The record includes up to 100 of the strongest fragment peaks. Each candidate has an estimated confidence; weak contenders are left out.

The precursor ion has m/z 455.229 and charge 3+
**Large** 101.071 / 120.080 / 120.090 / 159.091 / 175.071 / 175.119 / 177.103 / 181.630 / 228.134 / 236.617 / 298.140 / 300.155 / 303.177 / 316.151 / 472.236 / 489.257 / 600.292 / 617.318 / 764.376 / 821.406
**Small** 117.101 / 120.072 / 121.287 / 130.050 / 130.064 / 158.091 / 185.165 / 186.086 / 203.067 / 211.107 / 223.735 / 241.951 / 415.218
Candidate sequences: {"DSIVQGFQWGAR": "99%"}
Chemical formula: C61H90N18O18 | Calculated monoisotopic mass: 1362.6680 Da | Intensity explained: 81% | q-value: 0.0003 | Residues the ladder does not order: D1-S2, G10-A11
Identified fragments: 101.071 immonium Q, 120.080 immonium F, 158.091 y1-NH3, 159.091 immonium W, 175.071 a2, 175.119 y1, 186.086 internal-QG, 203.067 b2, 228.134 internal-VQ, 236.617 y4-NH3(2+), 298.140 b3-H2O, 303.177 y3, 316.151 b3, 415.218 b4, 472.236 y4-NH3, 489.257 y4, 600.292 b6, 617.318 y5, 764.376 y6, 821.406 y7

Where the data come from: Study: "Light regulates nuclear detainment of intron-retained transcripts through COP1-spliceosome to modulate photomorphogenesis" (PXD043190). Sample origin: Arabidopsis thaliana. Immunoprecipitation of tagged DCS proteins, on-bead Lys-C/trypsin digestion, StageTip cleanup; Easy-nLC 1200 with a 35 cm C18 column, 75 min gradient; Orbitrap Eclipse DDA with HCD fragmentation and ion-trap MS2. Experimental condition: genotype: DCS3 overexpression (HA tag); treatment: immunoprecipitation bait DCS3 (HA tag). Cleavage enzyme: trypsin. Dissociation method: HCD.